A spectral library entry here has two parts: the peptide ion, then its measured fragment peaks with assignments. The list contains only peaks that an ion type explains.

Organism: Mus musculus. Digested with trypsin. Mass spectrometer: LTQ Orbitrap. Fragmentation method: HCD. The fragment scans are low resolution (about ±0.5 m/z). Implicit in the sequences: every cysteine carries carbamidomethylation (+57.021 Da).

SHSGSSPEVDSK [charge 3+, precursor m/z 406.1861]
129.18	452	y(1)-H2O
147.13	216	y(1)
197.13	117	a(2)
216.17	147	y(2)-H2O
225.21	667	b(2)
234.20	999	y(2)
312.17	219	b(3)
337.83	473	y(6)++
349.21	347	y(3)
351.15	111	b(4)-H2O
369.21	112	b(4)
438.23	282	b(5)-H2O
448.30	463	y(4)
456.23	152	b(5)
525.26	420	b(6)-H2O
526.22	117	b(6)-H2O M+1
543.26	446	b(6)
544.31	115	b(6) M+1
559.30	213	y(5)-H2O
577.32	335	y(5)
674.42	257	y(6)
Reliability: confident, 99%

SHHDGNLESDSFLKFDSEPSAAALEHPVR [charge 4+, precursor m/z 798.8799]
157.13	210	y(1)-H2O
175.23	351	y(1)
225.16	929	b(2)
256.14	203	y(2)-H2O
344.17	200	b(3)-H2O
362.22	179	b(3)
371.24	911	y(3)
372.24	212	y(3) M+1
411.23	228	y(7)++
445.81	173	b(8)++
508.33	986	y(4)
509.29	311	y(4) M+1
574.46	619	y(11)++
590.39	363	b(11)++
619.32	212	y(5)-H2O
637.42	999	y(5)
638.34	292	y(5) M+1
648.30	210	b(6)
720.43	206	b(13)++
732.47	196	y(6)-H2O
743.46	227	b(7)-H2O
750.47	705	y(6)
751.40	281	y(6) M+1
821.55	822	y(7)
822.49	405	y(7) M+1
877.46	162	y(16)++
890.40	165	b(8)
892.55	730	y(8)
893.50	269	y(8) M+1
963.47	303	y(9)
964.56	197	y(9) M+1
990.49	188	y(27)+++
1023.52	456	b(18)++
1050.64	247	y(10)
1092.49	177	b(10)
1147.69	618	y(11)
1148.67	336	y(11) M+1
1326.65	171	b(12)
1439.69	373	b(13)
1440.60	168	b(13) M+1
Reliability: confident, 99%